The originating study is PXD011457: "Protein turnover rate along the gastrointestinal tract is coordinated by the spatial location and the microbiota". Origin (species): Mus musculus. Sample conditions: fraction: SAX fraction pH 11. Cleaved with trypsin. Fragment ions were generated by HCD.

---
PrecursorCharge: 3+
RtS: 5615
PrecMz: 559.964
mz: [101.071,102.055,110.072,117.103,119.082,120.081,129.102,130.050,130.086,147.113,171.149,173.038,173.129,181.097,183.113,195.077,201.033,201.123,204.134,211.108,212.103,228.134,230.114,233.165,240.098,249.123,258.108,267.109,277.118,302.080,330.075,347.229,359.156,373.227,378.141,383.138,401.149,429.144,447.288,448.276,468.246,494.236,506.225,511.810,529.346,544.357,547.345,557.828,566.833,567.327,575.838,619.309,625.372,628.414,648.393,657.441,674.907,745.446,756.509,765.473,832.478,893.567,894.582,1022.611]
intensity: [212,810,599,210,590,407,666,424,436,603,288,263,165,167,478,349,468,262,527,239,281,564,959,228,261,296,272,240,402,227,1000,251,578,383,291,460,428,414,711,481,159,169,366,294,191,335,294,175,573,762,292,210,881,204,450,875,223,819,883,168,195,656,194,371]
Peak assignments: {"immonium Q": 101.07, "immonium E": 102.06, "immonium H": 110.07, "y1-18": 129.10, "y1-17": 130.09, "y1": 147.11, "a2": 173.04, "b2": 201.03, "y2": 204.13, "internal-VQ": 228.13, "internal-QE-28": 230.11, "internal-QE-18": 240.10, "internal-QE": 258.11, "internal-EH": 267.11, "a3": 302.08, "b3": 330.08, "a4": 401.15, "b4": 429.14, "y8^2": 447.29, "internal-VQEH": 494.24, "y9^2": 511.81, "y5": 544.36, "y10-18^2": 566.83, "y10-17^2": 567.33, "y10^2": 575.84, "y11^2": 625.37, "y6": 657.44, "y12^2": 674.91, "y7": 756.51, "y8": 893.57, "y9": 1022.61}
Best match: C[Pyro-carbamidomethyl]GEVVQEHVIRALGK
Chance of being right: 0.75
Other candidates: other 0.25
Measured neutral mass: 1676.870 Da